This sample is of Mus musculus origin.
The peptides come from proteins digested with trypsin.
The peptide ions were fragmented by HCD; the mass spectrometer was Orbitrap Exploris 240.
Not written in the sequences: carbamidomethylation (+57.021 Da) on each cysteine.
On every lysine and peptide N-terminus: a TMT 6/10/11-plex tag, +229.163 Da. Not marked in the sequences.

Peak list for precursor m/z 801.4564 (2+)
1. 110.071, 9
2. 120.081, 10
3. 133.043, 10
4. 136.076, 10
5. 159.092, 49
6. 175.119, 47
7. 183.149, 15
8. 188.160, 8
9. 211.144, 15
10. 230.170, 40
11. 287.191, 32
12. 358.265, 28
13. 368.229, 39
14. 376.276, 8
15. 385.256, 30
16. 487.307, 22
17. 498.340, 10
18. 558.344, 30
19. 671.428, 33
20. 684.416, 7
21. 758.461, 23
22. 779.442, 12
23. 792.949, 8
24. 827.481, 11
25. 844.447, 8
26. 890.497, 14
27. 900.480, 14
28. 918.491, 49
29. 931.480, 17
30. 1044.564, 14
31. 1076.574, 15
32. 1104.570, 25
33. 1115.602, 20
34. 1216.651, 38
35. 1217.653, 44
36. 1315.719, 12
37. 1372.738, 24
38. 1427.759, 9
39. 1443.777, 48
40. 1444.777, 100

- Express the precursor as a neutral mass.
  Take the m/z, subtract 1.00728, multiply what remains by 2, and you get 1600.898 Da.

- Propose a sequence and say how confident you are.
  {"GVTALSCWLPLR": "confident"}

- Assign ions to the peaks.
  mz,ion
175.119,y1
385.256,y3
498.340,y4
684.416,y5
844.447,y6
931.480,y7
1044.564,y8
1115.602,y9
1216.651,y10
1315.719,y11
287.191,b1
487.307,b3
558.344,b4
671.428,b5
758.461,b6
918.491,b7
1104.570,b8
1217.653,b9
368.229,y3-17
900.480,b7-18
358.265,a2
890.497,a7
1076.574,a8
183.149,int LP-28
211.144,int LP
133.043,C(cam) immonium
159.092,W immonium
230.170,intact tag

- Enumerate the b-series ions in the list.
  b1, b3, b4, b5, b6, b7, b8 and b9.